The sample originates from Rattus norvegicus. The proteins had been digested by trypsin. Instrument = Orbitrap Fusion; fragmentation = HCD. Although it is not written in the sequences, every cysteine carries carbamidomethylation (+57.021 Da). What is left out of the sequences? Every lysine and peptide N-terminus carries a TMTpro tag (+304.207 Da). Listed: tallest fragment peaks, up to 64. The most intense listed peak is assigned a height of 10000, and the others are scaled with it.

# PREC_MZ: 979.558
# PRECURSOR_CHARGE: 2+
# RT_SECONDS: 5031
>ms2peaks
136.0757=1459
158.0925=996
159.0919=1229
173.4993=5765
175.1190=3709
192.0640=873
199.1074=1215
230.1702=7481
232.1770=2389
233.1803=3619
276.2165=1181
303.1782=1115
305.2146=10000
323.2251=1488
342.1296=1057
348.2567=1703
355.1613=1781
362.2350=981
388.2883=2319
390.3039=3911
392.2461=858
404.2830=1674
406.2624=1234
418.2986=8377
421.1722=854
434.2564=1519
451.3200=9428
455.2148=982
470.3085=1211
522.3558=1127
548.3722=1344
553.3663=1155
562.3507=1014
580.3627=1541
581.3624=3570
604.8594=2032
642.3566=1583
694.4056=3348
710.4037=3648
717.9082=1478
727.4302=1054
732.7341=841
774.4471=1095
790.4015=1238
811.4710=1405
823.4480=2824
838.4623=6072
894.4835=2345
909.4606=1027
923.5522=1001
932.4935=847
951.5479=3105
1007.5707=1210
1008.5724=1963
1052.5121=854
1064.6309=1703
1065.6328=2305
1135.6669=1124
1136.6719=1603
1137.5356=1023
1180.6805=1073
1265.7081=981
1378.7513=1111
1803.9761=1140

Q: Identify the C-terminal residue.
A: K = lysine.

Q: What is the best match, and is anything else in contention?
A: {"LYEQILAENEK": "high"}

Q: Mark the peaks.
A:
136.0757 Imm-Y
305.2146 tag ion
390.3039 a1
418.2986 b1
421.1722 YEQ internal
451.3200 y1
553.3663 a2
562.3507 y2-18
580.3627 y2
581.3624 b2
694.4056 y3
710.4037 b3
823.4480 y4
838.4623 b4
894.4835 y5
923.5522 a5
951.5479 b5
1007.5707 y6
1064.6309 b6
1135.6669 b7
1378.7513 b9

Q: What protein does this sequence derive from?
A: Protein phosphatase 1 regulatory subunit 12A (Ppp1r12a, Q10728), residues 937 to 947.

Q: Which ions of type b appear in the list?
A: b1, b2, b3, b4, b5, b6, b7 and b9.